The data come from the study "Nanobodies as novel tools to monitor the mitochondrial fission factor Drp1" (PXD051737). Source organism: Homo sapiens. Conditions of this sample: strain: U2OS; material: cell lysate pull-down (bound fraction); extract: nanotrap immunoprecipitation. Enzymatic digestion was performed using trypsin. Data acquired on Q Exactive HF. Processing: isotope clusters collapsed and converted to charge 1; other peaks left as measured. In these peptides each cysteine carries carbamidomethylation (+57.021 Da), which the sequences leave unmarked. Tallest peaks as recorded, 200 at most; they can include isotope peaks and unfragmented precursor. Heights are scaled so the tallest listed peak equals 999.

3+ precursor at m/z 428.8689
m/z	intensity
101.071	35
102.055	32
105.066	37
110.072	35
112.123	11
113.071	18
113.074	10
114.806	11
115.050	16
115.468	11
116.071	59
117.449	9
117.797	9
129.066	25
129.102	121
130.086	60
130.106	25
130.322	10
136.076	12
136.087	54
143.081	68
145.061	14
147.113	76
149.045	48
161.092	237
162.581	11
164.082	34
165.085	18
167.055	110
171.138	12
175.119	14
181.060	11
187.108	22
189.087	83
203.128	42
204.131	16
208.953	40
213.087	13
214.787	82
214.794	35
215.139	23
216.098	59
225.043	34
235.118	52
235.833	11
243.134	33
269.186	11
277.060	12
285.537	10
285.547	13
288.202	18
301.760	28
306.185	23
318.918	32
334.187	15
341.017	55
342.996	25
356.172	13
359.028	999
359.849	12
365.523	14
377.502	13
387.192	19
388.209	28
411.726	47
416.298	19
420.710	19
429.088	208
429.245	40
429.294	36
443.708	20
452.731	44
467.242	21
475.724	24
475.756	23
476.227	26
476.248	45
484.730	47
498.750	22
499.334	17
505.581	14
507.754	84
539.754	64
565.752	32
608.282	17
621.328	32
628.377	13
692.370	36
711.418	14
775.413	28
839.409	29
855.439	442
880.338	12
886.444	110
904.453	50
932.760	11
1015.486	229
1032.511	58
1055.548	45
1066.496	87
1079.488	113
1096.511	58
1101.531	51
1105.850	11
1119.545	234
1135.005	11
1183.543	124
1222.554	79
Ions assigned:
- y1, 147.113
- y3, 416.298
- y5, 692.370
- y6, 839.409
- y7²⁺, 484.730
- y8, 1096.511
- y9, 1183.543
- b2, 189.087
- y1-H2O, 129.102
- y1-NH3, 130.086
- y4-CH4SO, 499.334
- y5-CH4SO, 628.377
- y6-CH4SO, 775.413
- y7-CH4SO, 904.453
- y7-CH4SO²⁺, 452.731
- y7-H2O²⁺, 475.724
- y8-CH4SO, 1032.511
- y8-NH3, 1079.488
- y8-H2O²⁺, 539.754
- y9-CH4SO, 1119.545
- a2, 161.092
- immonium Q, 101.071
- immonium E, 102.055
- y1-H2O 13C, 130.106
- y7-H2O²⁺ 13C, 476.227
Proposed peptide: TSQEM[+15.9949]EM[+15.9949]LRK, firm
Modifications: oxidation on M5 and oxidation on M7
Precursor mass error: -0.1 ppm
Matched intensity: 28%
Bond coverage: 7 of 9
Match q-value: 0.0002
Taxon: Homo sapiens
Observed mass: 1283.585 Da
Residues the ladder does not order: E6-M7, L8-R9